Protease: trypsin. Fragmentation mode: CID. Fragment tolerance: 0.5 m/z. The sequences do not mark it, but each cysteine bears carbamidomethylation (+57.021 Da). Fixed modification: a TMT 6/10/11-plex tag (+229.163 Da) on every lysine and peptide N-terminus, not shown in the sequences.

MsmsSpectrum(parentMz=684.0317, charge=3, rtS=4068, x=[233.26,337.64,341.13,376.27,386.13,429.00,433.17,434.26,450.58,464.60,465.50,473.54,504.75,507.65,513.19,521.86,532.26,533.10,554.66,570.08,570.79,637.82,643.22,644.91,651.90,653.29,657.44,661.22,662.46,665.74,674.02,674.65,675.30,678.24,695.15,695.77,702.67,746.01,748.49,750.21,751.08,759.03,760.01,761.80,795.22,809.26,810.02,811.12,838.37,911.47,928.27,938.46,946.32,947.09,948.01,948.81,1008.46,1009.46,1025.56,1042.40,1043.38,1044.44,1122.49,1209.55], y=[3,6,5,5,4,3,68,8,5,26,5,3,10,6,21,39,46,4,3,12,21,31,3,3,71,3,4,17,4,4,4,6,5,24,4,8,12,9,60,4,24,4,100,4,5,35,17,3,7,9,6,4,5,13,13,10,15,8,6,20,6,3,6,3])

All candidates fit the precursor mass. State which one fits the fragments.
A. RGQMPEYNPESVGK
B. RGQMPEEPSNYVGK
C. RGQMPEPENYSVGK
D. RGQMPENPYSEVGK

The answer is D.

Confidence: 99%
Interpreted peaks:
760.01	b11++
651.90	b9++
433.17	y2+
748.49	y5+
532.26	y3+
521.86	b7++
809.26	b12++
464.60	b6++
678.24	prec-H2O+++
751.08	b11-H2O++ or b11-NH3++
513.19	b7-NH3++ or b7-H2O++
570.79	b8++
1042.40	b7+
661.22	y4+
1008.46	y7+
504.75	y7++
911.47	y6+
1009.46	y7+ iso1
434.26	y2+ iso1
1122.49	y8+
1043.38	b7+ iso1
928.27	b6+
376.27	y1+
386.13	b1+
533.10	y3+ iso1